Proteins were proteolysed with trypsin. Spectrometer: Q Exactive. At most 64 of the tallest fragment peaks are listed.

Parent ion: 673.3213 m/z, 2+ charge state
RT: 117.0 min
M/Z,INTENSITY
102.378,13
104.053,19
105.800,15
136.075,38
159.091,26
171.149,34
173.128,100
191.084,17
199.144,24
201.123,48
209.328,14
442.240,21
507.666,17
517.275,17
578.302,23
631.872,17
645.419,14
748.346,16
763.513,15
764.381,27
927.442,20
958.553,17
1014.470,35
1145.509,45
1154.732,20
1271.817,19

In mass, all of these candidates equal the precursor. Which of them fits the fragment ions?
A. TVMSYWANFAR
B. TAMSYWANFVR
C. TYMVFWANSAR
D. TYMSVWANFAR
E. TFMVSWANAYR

A, i.e. TVMSYWANFAR. The counts of b and y ions that match are 6 for A, 0 for B, 0 for C, 2 for D and 0 for E.

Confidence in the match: 99%
Marked peaks: immonium M (104.05), immonium Y (136.08), immonium W (159.09), a2 (173.13), b2 (201.12), y5 (578.30), y6 (764.38), y7 (927.44), y8 (1014.47), y9 (1145.51)